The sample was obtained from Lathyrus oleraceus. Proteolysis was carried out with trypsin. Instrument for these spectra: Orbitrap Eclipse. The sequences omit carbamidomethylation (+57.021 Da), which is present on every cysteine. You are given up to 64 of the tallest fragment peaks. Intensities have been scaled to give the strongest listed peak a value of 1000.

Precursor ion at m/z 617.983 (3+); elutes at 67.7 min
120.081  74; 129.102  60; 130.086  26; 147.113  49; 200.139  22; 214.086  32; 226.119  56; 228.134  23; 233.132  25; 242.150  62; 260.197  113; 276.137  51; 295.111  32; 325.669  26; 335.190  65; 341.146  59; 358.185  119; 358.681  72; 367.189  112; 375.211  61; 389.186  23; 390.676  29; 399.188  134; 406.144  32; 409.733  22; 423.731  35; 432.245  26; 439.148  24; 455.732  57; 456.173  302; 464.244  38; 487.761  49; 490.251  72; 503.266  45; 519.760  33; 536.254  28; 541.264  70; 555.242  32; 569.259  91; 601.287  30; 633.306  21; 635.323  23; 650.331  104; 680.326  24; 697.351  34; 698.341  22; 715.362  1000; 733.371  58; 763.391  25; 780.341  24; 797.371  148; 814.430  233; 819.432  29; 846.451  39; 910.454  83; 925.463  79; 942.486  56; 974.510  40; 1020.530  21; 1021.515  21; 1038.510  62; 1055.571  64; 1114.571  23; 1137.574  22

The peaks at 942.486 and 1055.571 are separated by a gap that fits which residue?
Gap 113.085: leucine or isoleucine (L/I), residue mass 113.084.

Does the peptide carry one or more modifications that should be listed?
Reportable modification: yes; oxidation on M1 and oxidation on M6.

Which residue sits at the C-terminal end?
That is lysine (K).

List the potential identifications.
  M[Oxidation]KVQFM[Oxidation]LQVPQDDIK - very strong, 99%

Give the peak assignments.
y6 (715.362), internal-PQDD (456.173), y7 (814.430), b6 (797.371), b6^2 (399.188), y6^2 (358.185), y2 (260.197), b5 (650.331), internal-PQDDI (569.259), b7 (910.454), y8-17 (925.463), Imm-F (120.081), y4 (490.251), y9 (1055.571), b8 (1038.510), internal-LQ (242.150), b3 (375.211), y1-18 (129.102), internal-PQD (341.146), b6-64 (733.371), b7^2 (455.732), y8 (942.486), internal-PQ (226.119), b2 (276.137), y1 (147.113), b4 (503.266), b8-64 (974.510), b7-64 (846.451), y6-18 (697.351), b8^2 (519.760), internal-FM[Oxidation] (295.111), y5-17 (601.287), b6-17^2 (390.676), internal-QFM[Oxidation]L (536.254), y1-17 (130.086), b5^2 (325.669), b6-17 (780.341), internal-VQ (228.134), internal-M[Oxidation]LQ (389.186), y6-17 (698.341), internal-VQ-28 (200.139), b9 (1137.574), b5-17 (633.306)

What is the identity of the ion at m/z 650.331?
The signal at m/z 650.331 is annotated b5: the first 5 residues (MKVQF), charge 1+.

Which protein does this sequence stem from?
Outer envelope pore protein 37, chloroplastic (OEP37, Q4LDF9, Pisum sativum), residues 301 to 315.

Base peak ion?
The ion observed at m/z 715.362 is y6. It represents the last 6 residues (PQDDIK), charge 1+.